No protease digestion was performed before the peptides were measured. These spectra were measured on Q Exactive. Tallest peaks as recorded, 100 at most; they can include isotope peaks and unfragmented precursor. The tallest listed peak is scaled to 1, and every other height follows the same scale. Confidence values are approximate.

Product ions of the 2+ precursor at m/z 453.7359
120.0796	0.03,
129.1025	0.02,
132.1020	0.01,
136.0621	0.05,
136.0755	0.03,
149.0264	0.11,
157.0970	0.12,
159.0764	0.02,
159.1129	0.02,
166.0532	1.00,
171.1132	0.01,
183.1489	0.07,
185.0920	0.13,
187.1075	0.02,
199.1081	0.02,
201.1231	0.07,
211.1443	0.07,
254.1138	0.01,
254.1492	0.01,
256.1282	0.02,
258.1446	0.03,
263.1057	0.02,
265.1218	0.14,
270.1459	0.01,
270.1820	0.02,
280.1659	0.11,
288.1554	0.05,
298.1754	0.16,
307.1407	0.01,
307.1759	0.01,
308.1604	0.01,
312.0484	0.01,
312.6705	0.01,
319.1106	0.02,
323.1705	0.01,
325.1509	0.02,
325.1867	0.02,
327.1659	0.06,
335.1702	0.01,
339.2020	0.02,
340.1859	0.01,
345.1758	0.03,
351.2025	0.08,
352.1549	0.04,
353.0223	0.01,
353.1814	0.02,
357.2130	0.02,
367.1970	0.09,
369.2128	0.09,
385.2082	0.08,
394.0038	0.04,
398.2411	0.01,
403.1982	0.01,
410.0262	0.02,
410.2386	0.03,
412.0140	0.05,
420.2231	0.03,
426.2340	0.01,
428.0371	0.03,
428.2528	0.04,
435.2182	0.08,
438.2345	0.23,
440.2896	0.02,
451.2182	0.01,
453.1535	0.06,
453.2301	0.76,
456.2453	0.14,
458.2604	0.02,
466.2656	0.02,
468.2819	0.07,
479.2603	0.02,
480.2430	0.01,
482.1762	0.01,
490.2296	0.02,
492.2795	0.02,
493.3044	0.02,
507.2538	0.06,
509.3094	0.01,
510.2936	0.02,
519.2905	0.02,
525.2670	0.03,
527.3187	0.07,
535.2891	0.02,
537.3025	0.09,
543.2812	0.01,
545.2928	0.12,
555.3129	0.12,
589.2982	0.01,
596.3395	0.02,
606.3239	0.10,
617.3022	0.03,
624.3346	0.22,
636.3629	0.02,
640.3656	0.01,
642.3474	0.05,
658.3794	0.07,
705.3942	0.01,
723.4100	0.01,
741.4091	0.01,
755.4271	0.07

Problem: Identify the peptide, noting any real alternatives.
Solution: SPLSAVSVM(ox)
ID confidence: 99%

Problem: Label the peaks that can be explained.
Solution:
* 157.0970 = a2+
* 159.0764 = int. SA
* 159.1129 = int. VS-CO
* 166.0532 = y1+
* 171.1132 = int. AV
* 183.1489 = int. PL-CO
* 185.0920 = b2+
* 187.1075 = int. VS
* 201.1231 = y2-CH4SO+
* 211.1443 = int. PL
* 258.1446 = int. SAV
* 265.1218 = y2+
* 270.1820 = a3+
* 280.1659 = b3-H2O+
* 288.1554 = y3-CH4SO+
* 298.1754 = b3+
* 345.1758 = int. SAVS
* 352.1549 = y3+
* 357.2130 = a4+
* 367.1970 = b4-H2O+
* 369.2128 = int. PLSA
* 385.2082 = b4+
* 428.2528 = a5+
* 438.2345 = b5-H2O+
* 451.2182 = y4+
* 456.2453 = b5+
* 458.2604 = y5-CH4SO+
* 468.2819 = int. PLSAV
* 527.3187 = a6+
* 537.3025 = b6-H2O+
* 545.2928 = y6-CH4SO+
* 555.3129 = b6+
* 624.3346 = b7-H2O+
* 642.3474 = b7+
* 658.3794 = y7-CH4SO+
* 723.4100 = b8-H2O+
* 741.4091 = b8+
* 755.4271 = y8-CH4SO+

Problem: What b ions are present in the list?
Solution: b2, b3, b4, b5, b6, b7 and b8.

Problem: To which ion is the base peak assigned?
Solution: The peak at m/z 166.0532 is the ion y1+, which here means the last residue (M), charge 1+.

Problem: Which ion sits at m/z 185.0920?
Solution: mz=185.0920; ion=b2+; description=the first 2 residues (SP), charge 1+